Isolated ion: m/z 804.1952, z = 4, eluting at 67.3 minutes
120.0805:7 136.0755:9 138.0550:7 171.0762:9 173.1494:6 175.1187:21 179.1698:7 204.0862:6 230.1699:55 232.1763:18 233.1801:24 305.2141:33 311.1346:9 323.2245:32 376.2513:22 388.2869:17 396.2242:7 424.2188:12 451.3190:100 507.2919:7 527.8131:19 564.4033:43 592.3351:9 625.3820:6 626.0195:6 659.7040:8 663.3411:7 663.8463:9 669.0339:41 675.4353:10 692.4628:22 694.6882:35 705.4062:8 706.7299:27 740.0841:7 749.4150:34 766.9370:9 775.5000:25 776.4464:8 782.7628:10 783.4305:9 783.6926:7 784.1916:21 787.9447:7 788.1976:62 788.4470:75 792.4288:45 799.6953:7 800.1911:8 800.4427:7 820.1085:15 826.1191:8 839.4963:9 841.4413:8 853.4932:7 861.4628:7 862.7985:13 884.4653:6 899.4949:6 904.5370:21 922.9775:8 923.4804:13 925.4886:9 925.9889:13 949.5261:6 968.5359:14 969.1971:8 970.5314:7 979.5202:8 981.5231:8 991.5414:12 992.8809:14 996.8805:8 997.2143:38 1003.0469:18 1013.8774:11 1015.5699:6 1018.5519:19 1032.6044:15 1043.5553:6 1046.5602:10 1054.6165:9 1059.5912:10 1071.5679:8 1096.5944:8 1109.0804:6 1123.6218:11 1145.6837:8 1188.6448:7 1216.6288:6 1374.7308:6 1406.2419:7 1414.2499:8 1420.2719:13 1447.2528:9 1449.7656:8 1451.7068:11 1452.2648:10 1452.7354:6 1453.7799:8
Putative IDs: {"[+304.2071]-AMK[+304.2071]DEEK[+304.2071]MELQEM[+15.9949]QLK[+304.2071]": "toss-up", "[+304.2071]-AMK[+304.2071]DEEK[+304.2071]MEIQEM[+15.9949]QLK[+304.2071]": "toss-up"}
Interpreted peaks, assuming the first:
m/z 305.2141: whole tag
m/z 376.2513: b(1)
m/z 451.3190: y(1)
m/z 507.2919: b(2)
m/z 527.8131: b(4)²⁺
m/z 564.4033: y(2)
m/z 592.3351: b(5)²⁺
m/z 626.0195: b(8)³⁺
m/z 669.0339: b(9)³⁺
m/z 675.4353: y(3)-NH3
m/z 692.4628: y(3)
m/z 706.7299: b(10)³⁺
m/z 749.4150: b(11)³⁺
m/z 775.5000: y(4)-CH4SO
m/z 788.1976: prec-CH4SO⁴⁺
m/z 788.4470: prec-CH4SO⁴⁺+i
m/z 792.4288: b(12)³⁺
m/z 799.6953: prec-H2O⁴⁺
m/z 839.4963: y(4)
m/z 841.4413: b(13)³⁺
m/z 904.5370: y(5)-CH4SO
m/z 968.5359: y(5)
m/z 1003.0469: b(9)²⁺
m/z 1032.6044: y(6)-CH4SO
m/z 1054.6165: b(4)
m/z 1059.5912: b(10)²⁺
m/z 1071.5679: y(12)-H2O²⁺
m/z 1096.5944: y(6)
m/z 1123.6218: b(11)²⁺
m/z 1145.6837: y(7)-CH4SO
m/z 1452.7354: y(9)-NH3

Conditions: The sample comes from Homo sapiens. The protease used was trypsin. For these measurements the instrument was Orbitrap Exploris 480 and fragmentation was done by HCD.